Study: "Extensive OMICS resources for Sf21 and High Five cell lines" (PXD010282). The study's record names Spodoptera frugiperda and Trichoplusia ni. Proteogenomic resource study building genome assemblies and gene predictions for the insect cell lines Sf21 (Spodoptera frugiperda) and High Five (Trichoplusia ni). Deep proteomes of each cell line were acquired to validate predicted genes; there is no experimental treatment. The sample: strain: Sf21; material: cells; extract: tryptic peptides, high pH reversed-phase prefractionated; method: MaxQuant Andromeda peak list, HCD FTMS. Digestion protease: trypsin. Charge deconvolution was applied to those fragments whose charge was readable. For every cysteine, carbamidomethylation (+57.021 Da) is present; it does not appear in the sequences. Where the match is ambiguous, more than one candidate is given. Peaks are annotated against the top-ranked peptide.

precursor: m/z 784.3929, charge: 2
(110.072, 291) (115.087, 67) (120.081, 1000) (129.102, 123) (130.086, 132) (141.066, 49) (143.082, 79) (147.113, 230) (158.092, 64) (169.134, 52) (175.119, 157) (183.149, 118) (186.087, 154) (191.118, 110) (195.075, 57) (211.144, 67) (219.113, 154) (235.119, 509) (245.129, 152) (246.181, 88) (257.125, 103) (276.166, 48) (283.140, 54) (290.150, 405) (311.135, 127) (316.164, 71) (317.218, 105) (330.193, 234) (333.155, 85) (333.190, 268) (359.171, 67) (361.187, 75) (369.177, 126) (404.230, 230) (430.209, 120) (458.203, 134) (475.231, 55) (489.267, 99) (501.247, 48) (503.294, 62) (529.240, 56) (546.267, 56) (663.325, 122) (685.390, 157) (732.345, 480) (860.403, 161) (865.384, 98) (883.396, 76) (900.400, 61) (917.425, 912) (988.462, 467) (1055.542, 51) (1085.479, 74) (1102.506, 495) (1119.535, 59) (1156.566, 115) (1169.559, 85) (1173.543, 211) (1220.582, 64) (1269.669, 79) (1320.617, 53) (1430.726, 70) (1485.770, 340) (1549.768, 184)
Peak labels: 110.072 = imm. H | 129.102 = y1-H2O | 130.086 = y1-NH3 | 147.113 = y1 | 235.119 = b2 | 246.181 = y2 | 317.218 = y3 | 330.193 = b3-H2O | 369.177 = internal PVGD | 489.267 = y5 | 685.390 = y7 | 865.384 = b8-H2O | 883.396 = b8 | 1055.542 = y11-CH4SO | 1102.506 = y11-NH3 | 1119.535 = y11 | 1220.582 = y12 | 1269.669 = y13-CH4SO | 1430.726 = y14
Call: HPLTGEM[Oxidation]TPVGDAVK
Probability correct: 0.99
PTMs: oxidation on M7; Theoretical neutral mass: 1566.7712 Da; Precursor mass error: +0.0 ppm; Intensity explained: 29%; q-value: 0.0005; Residues whose order the peaks leave open: G5-T8, P9-V10, G11-D12